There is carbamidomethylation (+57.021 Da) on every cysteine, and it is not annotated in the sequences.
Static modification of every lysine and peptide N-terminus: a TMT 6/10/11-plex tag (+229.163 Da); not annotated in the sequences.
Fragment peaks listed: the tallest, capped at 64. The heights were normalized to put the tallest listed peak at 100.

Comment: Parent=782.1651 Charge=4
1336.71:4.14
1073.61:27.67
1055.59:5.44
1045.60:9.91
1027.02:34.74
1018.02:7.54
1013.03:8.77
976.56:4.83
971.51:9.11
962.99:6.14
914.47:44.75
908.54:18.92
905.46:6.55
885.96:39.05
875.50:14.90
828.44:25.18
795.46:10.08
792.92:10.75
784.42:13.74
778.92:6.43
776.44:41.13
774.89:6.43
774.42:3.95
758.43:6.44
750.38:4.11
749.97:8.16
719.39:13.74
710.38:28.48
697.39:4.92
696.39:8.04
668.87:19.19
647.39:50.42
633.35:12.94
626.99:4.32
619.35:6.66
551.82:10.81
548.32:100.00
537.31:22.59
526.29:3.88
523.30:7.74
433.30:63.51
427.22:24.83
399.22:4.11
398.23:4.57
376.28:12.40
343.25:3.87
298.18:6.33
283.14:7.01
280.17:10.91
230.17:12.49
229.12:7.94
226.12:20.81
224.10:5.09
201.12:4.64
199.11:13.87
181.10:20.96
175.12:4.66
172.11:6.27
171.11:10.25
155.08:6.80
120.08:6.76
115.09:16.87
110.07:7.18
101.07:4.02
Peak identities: 101.07 Imm-Q | 110.07 Imm-H | 120.08 Imm-F | 155.08 internal GP | 171.11 internal PT-CO | 181.10 internal PT-H2O | 199.11 internal PT | 201.12 internal TV | 226.12 internal PQ | 229.12 internal EV | 230.17 intact tag | 280.17 internal PTV-H2O | 283.14 internal GPQ | 298.18 internal PTV | 376.28 y1 | 398.23 b5^2 | 427.22 internal PTVE | 433.30 y2 | 523.30 b7^2 | 537.31 y8^2 | 548.32 y3 | 551.82 b8^2 | 633.35 b9^2 | 647.39 y4 | 668.87 b10^2 | 696.39 b4 | 710.38 b11-H2O^2 | 719.39 b11^2 | 758.43 y5-H2O | 776.44 y5 | 792.92 b12^2 | 795.46 b5 | 828.44 b13^2 | 875.50 y6 | 885.96 b14^2 | 905.46 b15-H2O^2 | 908.54 b6 | 914.47 b15^2 | 962.99 b16^2 | 976.56 y7 | 1018.02 b17-H2O^2 | 1027.02 b17^2 | 1045.60 b7 | 1055.59 y8-H2O | 1073.61 y8 | 1336.71 b10
Best hit: SHIEVIHGYATFADGPQPTVEVN(deam)GK
Conf.: near certain
Calculated monoisotopic mass: 3124.6235 Da
Error: +2.5 ppm
Share of listed intensity explained: 87%
Cleavages seen: 21 of 24
Source protein: Glutathione reductase (Gsr, A0A8I6A0A3)
Protein positions: 145-169
Organism: Rattus norvegicus
Neutral mass: 3124.631 Da

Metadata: The sample was prepared from Rattus norvegicus. Sample conditions: material: adenohypophysis; multiplexed conditions: negative control and GnRH (gonadorelin) treated. Proteolytic enzyme: trypsin. MS/MS on Q Exactive HF, fragmentation by HCD.